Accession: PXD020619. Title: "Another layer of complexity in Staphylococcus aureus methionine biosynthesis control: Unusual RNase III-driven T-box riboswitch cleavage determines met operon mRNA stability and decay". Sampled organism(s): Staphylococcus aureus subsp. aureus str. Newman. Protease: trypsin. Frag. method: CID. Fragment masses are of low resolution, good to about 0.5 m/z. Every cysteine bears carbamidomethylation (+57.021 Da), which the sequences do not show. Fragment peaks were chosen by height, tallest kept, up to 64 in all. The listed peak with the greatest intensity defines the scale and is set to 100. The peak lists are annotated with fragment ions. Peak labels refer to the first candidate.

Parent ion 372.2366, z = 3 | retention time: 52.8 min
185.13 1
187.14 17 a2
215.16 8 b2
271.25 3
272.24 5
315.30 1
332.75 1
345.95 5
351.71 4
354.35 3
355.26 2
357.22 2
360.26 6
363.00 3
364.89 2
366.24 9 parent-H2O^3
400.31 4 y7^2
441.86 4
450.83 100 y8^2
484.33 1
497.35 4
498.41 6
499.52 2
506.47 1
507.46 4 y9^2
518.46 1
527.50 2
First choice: TLTAVLNVRK (high, 99%)
PTMs: none; Error: +0.9 ppm; Bond coverage: 3 of 9; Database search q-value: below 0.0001; Source protein: Uncharacterized protein SAV1875 (SAV1875, P0A0K0); Taxon: Staphylococcus aureus; Precursor neutral mass: 1113.688 Da; Stretches of unproven order: A4-K10